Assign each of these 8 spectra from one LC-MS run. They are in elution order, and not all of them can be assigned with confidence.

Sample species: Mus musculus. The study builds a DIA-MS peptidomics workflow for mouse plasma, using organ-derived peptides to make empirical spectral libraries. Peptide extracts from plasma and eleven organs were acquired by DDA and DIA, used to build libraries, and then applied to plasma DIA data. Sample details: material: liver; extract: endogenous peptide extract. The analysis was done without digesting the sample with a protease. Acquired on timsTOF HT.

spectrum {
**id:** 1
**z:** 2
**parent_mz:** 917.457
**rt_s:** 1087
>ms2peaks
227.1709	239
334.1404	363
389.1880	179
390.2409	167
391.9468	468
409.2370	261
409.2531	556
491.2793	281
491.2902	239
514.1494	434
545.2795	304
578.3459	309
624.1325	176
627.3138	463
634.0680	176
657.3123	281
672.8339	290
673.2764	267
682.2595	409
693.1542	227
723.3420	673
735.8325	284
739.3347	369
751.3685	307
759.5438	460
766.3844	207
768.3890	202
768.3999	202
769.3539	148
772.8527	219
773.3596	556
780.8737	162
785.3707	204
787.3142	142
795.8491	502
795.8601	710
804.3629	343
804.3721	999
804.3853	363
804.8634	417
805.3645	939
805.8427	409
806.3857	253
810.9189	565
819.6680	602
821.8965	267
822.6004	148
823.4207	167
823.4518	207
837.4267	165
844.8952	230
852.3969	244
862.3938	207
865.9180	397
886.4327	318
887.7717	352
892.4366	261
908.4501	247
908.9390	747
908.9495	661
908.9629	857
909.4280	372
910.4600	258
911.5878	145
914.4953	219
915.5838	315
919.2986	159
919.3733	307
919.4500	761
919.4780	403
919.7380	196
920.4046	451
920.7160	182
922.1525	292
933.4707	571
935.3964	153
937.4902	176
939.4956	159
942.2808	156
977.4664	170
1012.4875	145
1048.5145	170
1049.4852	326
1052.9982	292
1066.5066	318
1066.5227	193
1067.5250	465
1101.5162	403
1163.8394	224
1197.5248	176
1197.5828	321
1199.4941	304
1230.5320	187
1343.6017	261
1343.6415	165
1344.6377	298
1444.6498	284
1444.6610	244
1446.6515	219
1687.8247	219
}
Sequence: LIYTNYENGKNDYVK
Probability correct: 99%
Other contenders: -
Peaks accounted for:
y3+: 409.2370
y7+: 823.4207
y8+: 937.4902
y9+: 1066.5227
y11+: 1343.6415
y12+: 1444.6610
y13++: 804.3721
b2+: 227.1709
b3+: 390.2409
b4+: 491.2902
b6+: 768.3890
b14+: 1687.8247
y8-H2O+: 919.4500
y9-H2O+: 1048.5145
y9-NH3+: 1049.4852
y13-NH3++: 795.8601
y14-NH3++: 852.3969
b6-NH3+: 751.3685
prec-H2O++: 908.4501
prec-NH3++: 908.9390

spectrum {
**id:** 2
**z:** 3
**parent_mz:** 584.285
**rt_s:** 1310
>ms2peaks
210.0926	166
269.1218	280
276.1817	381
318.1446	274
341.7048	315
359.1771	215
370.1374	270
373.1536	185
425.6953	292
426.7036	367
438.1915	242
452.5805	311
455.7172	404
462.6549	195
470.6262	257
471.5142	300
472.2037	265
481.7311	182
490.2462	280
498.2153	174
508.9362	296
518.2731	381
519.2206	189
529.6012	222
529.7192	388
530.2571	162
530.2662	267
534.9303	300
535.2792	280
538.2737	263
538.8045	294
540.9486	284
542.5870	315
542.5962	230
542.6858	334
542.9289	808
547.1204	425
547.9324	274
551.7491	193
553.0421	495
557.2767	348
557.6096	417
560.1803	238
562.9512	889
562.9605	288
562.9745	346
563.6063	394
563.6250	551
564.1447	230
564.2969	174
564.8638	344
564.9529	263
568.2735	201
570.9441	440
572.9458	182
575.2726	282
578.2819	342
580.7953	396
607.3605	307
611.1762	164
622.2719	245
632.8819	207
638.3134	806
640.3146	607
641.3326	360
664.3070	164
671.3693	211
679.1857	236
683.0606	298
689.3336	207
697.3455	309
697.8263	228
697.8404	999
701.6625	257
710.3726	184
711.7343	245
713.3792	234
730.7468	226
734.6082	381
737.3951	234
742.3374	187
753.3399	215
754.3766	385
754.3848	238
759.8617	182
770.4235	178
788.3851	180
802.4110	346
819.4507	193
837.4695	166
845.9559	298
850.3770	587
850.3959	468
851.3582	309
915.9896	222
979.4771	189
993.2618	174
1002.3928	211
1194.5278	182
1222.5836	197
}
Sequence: M[+15.9949]PINGPFKPDHYRY
Probability correct: 90%
Other contenders: -
Peaks accounted for:
y4+: 638.3134
y5+: 753.3399
y6+: 850.3770
y6++: 425.6953
y9+: 1222.5836
y10++: 640.3146
y11++: 697.3455
y13++: 802.4110
y13+++: 535.2792
b10++: 557.2767
b8-CH4SO+: 837.4695
prec-CH4SO+++: 562.9512
prec-H2O+++: 578.2819

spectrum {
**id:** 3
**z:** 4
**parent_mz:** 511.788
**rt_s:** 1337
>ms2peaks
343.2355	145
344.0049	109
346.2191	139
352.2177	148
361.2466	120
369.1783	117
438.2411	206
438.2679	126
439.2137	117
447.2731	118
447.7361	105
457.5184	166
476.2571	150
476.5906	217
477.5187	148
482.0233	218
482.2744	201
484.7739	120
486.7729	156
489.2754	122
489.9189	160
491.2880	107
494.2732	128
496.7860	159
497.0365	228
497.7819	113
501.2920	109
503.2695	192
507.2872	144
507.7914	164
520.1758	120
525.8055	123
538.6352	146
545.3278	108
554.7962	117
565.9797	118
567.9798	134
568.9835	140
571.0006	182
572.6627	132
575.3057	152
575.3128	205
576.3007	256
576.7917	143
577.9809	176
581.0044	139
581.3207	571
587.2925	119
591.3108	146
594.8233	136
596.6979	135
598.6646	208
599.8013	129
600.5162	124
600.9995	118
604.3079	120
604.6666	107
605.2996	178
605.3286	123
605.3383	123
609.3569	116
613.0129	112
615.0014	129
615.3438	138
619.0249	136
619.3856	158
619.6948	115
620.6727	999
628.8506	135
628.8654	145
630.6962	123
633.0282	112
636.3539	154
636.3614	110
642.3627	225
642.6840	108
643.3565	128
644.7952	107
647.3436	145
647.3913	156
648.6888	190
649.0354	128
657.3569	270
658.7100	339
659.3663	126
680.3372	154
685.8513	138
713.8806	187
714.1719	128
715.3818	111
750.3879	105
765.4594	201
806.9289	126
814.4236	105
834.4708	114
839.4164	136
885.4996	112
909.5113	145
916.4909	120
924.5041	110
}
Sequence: AIKRDFGSFEKFKEKLT
Probability correct: 99%
Other contenders: -
Peaks accounted for:
y3+: 361.2466
y6+: 765.4594
y7++: 447.2731
y10++: 628.8506
y11++: 657.3569
y14+++: 577.9809
y15+++: 620.6727
b8++: 438.2411
b10++: 576.3007
b12++: 713.8806
b12+++: 476.2571
b15+++: 604.6666
b16+++: 642.3627
y3-H2O+: 343.2355
y7-H2O++: 438.2679
b9-NH3++: 503.2695
prec-H2O++++: 507.2872
b12+++ isotope: 476.5906

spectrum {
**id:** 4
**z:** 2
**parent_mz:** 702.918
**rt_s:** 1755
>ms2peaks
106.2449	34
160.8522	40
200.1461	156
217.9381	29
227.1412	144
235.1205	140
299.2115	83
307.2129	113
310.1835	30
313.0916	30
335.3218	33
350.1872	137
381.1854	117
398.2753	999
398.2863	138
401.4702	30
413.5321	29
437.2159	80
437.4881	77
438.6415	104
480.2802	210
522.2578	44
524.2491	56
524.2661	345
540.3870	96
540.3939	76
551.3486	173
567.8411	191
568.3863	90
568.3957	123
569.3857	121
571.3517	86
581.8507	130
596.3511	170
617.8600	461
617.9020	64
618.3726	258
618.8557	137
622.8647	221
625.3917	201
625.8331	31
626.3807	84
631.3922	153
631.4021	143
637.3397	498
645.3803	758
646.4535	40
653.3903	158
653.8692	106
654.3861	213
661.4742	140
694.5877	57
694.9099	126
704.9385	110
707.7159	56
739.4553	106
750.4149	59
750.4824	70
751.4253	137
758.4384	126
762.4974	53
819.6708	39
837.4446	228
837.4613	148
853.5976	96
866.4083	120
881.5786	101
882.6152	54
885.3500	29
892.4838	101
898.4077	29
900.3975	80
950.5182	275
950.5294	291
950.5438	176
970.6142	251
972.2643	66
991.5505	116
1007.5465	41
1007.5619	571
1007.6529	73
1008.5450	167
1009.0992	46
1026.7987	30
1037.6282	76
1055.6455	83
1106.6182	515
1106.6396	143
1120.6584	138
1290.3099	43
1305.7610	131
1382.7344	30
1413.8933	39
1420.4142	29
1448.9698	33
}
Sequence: VAKVGISLLSSPHP
Probability correct: 99%
Other contenders: -
Peaks accounted for:
y3+: 350.1872
y4+: 437.2159
y5+: 524.2491
y6+: 637.3397
y7+: 750.4149
y8+: 837.4446
y9+: 950.5294
y10+: 1007.5465
y11+: 1106.6182
y12++: 617.8600
y13+: 1305.7610
y13++: 653.3903
b3+: 299.2115
b4+: 398.2753
b6+: 568.3863
b9+: 881.5786
b11+: 1055.6455
b13++: 645.3803
y2-H2O+: 235.1205
b6-NH3+: 551.3486
b8-H2O+: 750.4824
b11-H2O+: 1037.6282
b12-H2O++: 567.8411
a6+: 540.3870

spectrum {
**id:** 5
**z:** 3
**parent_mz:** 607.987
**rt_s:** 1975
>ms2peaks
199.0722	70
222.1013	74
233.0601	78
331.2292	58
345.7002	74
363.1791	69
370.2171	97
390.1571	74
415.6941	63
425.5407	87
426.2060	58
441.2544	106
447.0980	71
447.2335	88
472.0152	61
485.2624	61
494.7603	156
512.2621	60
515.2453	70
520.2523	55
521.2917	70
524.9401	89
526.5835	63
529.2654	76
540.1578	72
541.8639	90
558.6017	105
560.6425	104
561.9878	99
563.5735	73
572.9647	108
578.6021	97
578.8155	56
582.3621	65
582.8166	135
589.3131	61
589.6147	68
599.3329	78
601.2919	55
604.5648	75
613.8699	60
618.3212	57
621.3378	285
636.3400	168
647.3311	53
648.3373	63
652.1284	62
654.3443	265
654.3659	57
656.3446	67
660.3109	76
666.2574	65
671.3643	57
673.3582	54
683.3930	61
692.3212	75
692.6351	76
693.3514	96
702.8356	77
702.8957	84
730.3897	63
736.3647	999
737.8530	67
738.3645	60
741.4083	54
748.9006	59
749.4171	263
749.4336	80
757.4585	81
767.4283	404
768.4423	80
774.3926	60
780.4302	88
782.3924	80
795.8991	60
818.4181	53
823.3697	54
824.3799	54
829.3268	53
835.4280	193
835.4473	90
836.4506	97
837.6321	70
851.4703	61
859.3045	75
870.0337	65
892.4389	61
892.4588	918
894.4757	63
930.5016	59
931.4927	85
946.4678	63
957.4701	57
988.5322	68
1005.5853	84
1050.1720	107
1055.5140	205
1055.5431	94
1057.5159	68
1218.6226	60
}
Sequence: EEKVPAIYGVDTRMLT
Probability correct: 90%
Other contenders: -
Peaks accounted for:
y5+: 621.3378
y6+: 736.3647
y7+: 835.4280
y8+: 892.4588
y9+: 1055.5140
b6+: 654.3443
b7+: 767.4283
b8+: 930.5016
b6-H2O+: 636.3400
b7-H2O+: 749.4171

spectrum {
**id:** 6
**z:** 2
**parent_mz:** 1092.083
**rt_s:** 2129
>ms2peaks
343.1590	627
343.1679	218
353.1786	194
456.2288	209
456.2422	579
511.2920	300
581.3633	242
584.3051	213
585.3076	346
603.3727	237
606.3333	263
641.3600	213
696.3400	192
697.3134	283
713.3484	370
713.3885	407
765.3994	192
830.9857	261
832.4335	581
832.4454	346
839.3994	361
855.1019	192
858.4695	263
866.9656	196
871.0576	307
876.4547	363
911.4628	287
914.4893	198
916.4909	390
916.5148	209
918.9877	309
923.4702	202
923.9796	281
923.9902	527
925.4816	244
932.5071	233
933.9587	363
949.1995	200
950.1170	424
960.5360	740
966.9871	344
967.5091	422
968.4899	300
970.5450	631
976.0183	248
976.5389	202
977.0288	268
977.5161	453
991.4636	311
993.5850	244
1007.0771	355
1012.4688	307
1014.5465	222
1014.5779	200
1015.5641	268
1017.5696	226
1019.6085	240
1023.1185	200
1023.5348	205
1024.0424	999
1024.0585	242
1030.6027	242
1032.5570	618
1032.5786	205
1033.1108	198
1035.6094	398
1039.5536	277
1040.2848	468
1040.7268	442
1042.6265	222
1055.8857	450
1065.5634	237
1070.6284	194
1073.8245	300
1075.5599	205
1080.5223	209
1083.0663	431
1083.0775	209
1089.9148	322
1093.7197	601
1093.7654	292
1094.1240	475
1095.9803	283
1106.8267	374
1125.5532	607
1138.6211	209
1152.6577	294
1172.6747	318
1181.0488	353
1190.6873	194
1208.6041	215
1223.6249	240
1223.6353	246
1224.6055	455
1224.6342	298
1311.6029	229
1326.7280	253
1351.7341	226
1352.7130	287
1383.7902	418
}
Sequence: DVQLQESGPGLVKPSQSLSLT
Probability correct: 99%
Other contenders: -
Peaks accounted for:
y8+: 832.4454
y9+: 960.5360
y11+: 1172.6747
y14+: 1383.7902
b3+: 343.1590
b4+: 456.2422
b5+: 584.3051
b6+: 713.3484
b12+: 1223.6249
b13+: 1351.7341
b16++: 832.4335
b18++: 932.5071
b19++: 976.0183
b20++: 1032.5570
y19-NH3++: 976.5389
b8-H2O+: 839.3994
b18-NH3++: 923.9796
b19-H2O++: 966.9871
b19-NH3++: 967.5091
b20-H2O++: 1023.5348
b20-NH3++: 1024.0424
prec-H2O++: 1083.0775
b12+ isotope: 1224.6342

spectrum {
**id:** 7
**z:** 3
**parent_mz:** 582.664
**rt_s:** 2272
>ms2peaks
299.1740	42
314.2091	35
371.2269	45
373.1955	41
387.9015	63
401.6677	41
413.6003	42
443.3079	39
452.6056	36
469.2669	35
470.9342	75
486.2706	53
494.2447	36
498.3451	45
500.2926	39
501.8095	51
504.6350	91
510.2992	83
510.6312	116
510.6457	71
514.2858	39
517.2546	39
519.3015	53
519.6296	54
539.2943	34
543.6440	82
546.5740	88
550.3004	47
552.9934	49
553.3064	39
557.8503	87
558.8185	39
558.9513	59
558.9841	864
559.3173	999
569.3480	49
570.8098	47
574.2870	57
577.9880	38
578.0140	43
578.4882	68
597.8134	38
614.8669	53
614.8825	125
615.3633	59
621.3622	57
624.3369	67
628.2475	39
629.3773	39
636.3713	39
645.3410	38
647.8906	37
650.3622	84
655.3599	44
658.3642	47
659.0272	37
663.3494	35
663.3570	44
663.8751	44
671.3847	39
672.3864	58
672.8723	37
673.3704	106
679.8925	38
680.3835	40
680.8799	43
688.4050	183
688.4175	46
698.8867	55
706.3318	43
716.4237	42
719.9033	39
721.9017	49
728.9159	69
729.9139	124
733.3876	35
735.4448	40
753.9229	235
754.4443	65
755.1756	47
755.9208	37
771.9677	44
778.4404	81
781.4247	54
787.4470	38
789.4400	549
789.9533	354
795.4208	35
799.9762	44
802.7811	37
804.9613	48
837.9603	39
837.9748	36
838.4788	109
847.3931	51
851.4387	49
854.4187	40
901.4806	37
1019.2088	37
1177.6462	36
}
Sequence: APAMFNIRNIGKTLVT
Probability correct: 90%
Other contenders: -
Peaks accounted for:
y10++: 557.8503
y11++: 614.8669
y12++: 688.4050
y13++: 753.9229
y14++: 789.4400
y15++: 837.9748
y15+++: 558.9841
b8+: 901.4806
y3-H2O+: 314.2091
y12-NH3++: 679.8925
b13-H2O++: 698.8867
b14-NH3++: 755.9208
b15-H2O++: 804.9613
y15+++ isotope: 559.3173
y11++ isotope: 615.3633

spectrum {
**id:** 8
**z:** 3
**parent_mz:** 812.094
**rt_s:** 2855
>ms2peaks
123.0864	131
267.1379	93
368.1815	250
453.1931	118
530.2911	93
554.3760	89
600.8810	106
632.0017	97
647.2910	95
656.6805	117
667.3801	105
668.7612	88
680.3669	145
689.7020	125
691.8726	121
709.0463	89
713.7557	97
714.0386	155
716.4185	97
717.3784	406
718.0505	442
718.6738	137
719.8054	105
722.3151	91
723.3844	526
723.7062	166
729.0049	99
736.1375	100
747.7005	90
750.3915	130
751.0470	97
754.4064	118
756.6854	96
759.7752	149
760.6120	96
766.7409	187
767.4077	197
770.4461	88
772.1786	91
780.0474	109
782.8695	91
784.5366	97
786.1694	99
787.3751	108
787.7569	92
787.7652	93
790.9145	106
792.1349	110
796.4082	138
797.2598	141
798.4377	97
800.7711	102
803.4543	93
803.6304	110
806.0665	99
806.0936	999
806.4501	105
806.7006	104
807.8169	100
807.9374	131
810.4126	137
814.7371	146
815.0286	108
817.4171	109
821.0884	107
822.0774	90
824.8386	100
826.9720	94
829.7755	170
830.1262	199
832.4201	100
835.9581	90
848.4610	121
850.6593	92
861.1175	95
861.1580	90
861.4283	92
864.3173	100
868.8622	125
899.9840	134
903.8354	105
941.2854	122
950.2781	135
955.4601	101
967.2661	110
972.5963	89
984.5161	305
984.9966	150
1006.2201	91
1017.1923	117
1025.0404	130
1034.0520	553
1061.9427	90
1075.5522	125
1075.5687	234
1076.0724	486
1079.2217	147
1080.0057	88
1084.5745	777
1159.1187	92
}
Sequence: AAYVNAIEKVFKVYNEAGVTFT
Probability correct: 60%
Other contenders: -
Peaks accounted for:
y2+: 267.1379
y3+: 368.1815
b8+: 832.4201
b10++: 530.2911
b18++: 984.5161
b19++: 1034.0520
b20++: 1084.5745
b19-H2O++: 1025.0404
b20-H2O++: 1075.5687
prec-H2O+++: 806.0936
b20-H2O++ isotope: 1076.0724